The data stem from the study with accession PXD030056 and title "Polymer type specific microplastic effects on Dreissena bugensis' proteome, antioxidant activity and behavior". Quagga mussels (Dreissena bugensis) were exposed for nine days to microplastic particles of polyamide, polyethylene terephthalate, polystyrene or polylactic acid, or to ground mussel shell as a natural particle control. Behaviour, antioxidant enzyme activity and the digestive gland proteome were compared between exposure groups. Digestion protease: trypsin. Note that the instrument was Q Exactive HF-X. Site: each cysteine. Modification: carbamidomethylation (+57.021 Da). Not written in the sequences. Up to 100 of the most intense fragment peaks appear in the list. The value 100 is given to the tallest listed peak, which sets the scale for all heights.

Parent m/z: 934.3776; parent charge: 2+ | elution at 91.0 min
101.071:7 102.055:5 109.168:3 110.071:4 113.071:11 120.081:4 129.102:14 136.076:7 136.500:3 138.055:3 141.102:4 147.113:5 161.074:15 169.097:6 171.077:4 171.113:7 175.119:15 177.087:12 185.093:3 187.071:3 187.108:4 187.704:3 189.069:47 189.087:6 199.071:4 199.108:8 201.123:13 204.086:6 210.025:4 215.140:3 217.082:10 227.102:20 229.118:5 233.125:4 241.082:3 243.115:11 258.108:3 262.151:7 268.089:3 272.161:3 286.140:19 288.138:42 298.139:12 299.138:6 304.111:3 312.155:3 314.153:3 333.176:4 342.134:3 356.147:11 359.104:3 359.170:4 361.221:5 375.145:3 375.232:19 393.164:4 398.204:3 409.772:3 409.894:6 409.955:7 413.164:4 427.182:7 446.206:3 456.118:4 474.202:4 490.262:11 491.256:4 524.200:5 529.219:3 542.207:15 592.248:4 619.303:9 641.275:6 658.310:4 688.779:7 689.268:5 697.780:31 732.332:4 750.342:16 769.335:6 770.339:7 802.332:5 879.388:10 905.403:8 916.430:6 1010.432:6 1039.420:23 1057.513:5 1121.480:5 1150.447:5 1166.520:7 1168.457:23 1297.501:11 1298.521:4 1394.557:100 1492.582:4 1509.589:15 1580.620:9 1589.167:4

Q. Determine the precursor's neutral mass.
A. Taking the proton mass 1.00728 off the m/z and then multiplying by 2 gives 1866.741 Da.

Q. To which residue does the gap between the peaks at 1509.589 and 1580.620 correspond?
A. The spacing of 71.031 matches alanine (A), whose residue mass is 71.037.

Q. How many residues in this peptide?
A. Length: 16 residues.

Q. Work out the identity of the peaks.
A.
- imm. E, 102.055
- a2, 161.074
- int. VA, 171.113
- y1, 175.119
- int. AD, 187.071
- b2, 189.069
- int. PE-28, 199.108
- int. LS, 201.123
- int. PE, 227.102
- int. DL, 229.118
- y2, 262.151
- int. VAD, 286.140
- b3, 288.138
- int. PEE, 356.147
- b4, 359.170
- y3, 375.232
- int. ADPE, 413.164
- a5, 446.206
- b5, 474.202
- y4, 490.262
- y5, 619.303
- y11-18^2, 688.779
- y11-17^2, 689.268
- y11^2, 697.780
- y6-18, 732.332
- y6, 750.342
- y7, 879.388
- y8, 1039.420
- y9-18, 1150.447
- y9, 1168.457
- y10, 1297.501
- y11, 1394.557
- y12, 1509.589
- y13, 1580.620

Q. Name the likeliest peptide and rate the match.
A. GMVADPEECEMEDLSR
Probability: 0.99

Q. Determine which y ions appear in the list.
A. y1, y2, y3, y4, y5, y6, y7, y8, y9, y10, y11, y12 and y13.

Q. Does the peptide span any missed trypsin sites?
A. None.